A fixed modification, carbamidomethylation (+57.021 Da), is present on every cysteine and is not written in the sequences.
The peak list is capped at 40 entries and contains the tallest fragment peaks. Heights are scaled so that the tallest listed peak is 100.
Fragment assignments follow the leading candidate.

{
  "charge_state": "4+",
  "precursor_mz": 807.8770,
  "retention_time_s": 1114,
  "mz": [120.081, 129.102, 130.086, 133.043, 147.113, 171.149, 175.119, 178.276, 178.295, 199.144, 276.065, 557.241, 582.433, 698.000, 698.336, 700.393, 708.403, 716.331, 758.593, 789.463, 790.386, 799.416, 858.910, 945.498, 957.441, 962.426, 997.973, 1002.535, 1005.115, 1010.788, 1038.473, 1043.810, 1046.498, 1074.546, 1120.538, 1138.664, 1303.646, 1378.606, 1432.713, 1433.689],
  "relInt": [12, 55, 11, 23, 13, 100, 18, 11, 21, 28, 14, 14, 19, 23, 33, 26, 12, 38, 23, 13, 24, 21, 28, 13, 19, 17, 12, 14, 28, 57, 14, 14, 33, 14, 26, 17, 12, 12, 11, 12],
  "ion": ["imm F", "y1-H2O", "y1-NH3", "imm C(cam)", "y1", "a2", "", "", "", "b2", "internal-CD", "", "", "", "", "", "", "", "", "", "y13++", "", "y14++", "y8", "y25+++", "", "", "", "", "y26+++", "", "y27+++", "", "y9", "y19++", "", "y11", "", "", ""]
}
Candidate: VVCDENGSKGYGFVHFETQEEAERAIEK, probable, 90%
PTMs: only the fixed ones; Formula: C139H210N38O49S; Calculated mass: 3227.4830 Da; Precursor mass error: -1.3 ppm; Bonds covered: 10 of 27; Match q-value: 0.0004; Protein match: Polyadenylate-binding protein (Pabpc6, Q9D4E6); Taxon: Mus musculus

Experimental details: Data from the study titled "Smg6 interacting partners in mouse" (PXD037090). Taxon: Mus musculus. Sample conditions: material: chromatoid body from testis; genotype: control (Smg6 floxed, Ngn3-Cre negative); extract: DDX4 immunoprecipitation (chromatoid body isolation). The digesting enzyme was trypsin. The peptide ions were fragmented by HCD; the mass spectrometer was LTQ Orbitrap Elite.